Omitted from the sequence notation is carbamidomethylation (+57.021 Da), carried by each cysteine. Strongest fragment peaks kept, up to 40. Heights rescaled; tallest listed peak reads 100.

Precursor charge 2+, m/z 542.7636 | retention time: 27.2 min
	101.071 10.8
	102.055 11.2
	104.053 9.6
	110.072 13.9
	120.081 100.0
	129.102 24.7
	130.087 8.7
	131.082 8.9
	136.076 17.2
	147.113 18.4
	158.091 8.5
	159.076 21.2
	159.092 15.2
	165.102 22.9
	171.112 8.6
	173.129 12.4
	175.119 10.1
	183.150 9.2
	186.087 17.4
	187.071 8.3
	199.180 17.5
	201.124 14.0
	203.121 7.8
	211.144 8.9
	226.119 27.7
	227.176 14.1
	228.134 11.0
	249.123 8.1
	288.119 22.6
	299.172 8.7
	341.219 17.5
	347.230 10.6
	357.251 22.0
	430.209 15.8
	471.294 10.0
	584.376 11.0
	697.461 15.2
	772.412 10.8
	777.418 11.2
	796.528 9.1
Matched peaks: 147.113 -> y1 +K, 347.230 -> y3 +SI, 777.418 -> y7, 129.102 -> y1-H2O, 130.087 -> y1-NH3, 104.053 -> immonium M, 120.081 -> immonium F
Call: FCDAMISIK
Estimated confidence: 90%
Molecular formula: C47H77N11O14S2
Precursor error: +3.1 ppm
Bonds covered: 3 of 8
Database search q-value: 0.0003
Species: Saccharomyces cerevisiae
Observed mass: 1083.513 Da
Order taken from the database: F1-C2, D3-I6, S7-I8

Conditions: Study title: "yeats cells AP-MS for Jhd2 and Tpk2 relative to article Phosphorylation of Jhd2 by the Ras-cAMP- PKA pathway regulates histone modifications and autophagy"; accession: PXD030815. organism=Saccharomyces cerevisiae. Recorded for this sample: material: affinity-purified protein complexes from cell lysate; medium: YPD rich medium; time: grown to OD600 1.0; extract: anti-FLAG or IgG bead affinity purification, on-bead trypsin digest. Proteolysis was carried out with trypsin. Instrument: Q Exactive HF (fragmentation by HCD).